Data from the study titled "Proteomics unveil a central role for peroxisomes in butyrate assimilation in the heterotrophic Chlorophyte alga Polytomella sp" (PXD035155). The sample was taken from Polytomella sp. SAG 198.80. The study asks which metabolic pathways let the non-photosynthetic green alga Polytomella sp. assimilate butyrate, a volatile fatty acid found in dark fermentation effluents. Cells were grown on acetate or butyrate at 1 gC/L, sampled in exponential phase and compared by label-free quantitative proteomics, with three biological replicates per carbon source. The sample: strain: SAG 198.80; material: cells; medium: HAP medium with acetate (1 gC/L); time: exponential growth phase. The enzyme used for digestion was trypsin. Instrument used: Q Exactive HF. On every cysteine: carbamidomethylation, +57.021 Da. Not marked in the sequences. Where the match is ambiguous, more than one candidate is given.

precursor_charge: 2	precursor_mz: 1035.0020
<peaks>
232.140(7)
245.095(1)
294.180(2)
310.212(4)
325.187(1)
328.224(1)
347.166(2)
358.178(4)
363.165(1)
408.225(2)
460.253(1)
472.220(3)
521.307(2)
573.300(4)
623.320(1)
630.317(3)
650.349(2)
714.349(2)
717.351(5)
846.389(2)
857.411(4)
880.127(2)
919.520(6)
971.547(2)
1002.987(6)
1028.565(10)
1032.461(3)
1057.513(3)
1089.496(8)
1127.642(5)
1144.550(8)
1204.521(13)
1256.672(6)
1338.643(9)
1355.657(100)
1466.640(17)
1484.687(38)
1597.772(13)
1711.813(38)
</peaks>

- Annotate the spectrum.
  y_2	232.140
y_3	347.166
y_4	460.253
y_5	623.320
y_7	857.411
y_9	1057.513
y_10	1144.550
y_12	1355.657
y_13	1484.687
y_14	1597.772
y_15	1711.813
b_2	245.095
b_3	358.178
b_4	472.220
b_6	714.349
y_12-NH3	1338.643
b_3-CH4SO	294.180
b_4-CH4SO	408.225
b_5-CH4SO	521.307
b_6-CH4SO	650.349
int PIN	325.187

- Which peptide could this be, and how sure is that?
  M(ox)PINIEPNSSLFSYLN(deam)GR (fairly high)